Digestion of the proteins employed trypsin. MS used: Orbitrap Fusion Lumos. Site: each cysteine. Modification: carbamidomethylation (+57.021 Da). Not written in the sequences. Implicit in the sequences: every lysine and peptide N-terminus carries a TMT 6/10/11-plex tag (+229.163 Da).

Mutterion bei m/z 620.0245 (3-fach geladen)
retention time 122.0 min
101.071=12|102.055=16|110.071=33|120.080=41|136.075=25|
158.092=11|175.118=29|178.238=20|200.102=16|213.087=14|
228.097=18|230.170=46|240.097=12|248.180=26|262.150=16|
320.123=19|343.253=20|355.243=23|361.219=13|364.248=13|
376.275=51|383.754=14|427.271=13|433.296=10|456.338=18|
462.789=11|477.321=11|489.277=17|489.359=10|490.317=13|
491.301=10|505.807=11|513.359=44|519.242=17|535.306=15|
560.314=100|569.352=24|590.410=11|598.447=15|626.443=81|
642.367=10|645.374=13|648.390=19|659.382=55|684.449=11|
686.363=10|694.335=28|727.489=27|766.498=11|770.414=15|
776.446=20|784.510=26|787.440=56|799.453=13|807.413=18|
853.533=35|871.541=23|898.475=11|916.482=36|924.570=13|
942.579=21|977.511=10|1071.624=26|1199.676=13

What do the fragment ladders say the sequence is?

The precursor m/z of 620.0245 at charge 3+ translates to a neutral mass of 1857.052 Da.

y series | from C-terminus | start H2O + H+ (19.018):
y1 175.118: +156.100 = R
y2 262.150: +87.032 = S
y3 361.219: +99.069 = V
y4 489.277: +128.058 = Q
y5 560.314: +71.037 = A
y6 659.382: +99.068 = V
y7 787.440: +128.058 = Q
y8 916.482: +129.042 = E
Gap between the last y ion and the whole peptide (MH+): 941.58 = a gap of unknown composition

b series | from N-terminus | start H+ (1.007):
b1 343.253: +342.246 = L/I with the terminal +229.16
b2 456.338: +113.085 = L/I
b3 513.359: +57.021 = G
b4 626.443: +113.084 = L/I
b5 727.489: +101.046 = T
b6 784.510: +57.021 = G
b7 871.541: +87.031 = S
b8 942.579: +71.038 = A
b9 1071.624: +129.045 = E
b10 1199.676: +128.052 = Q

Spectrum assigned to LLGLTGSAEQVAQVSR (calc. 1857.052 Da). The mass differences alone cannot distinguish L from I.

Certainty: very high, 99%
Peaks accounted for:
imm(Q) 101.071
imm(E) 102.055
y1-NH3 158.092
y1 175.118
internal AQ 200.102
tag ion 230.170
y2 262.150
b1 343.253
y3 361.219
b2 456.338
y4 489.277
b3 513.359
y5 560.314
a4 598.447
b4 626.443
y6 659.382
b5 727.489
b6-H2O 766.498
y7-NH3 770.414
b6 784.510
y7 787.440
b7-H2O 853.533
b7 871.541
y8-H2O 898.475
y8 916.482
b8-H2O 924.570
b8 942.579
b9 1071.624
b10 1199.676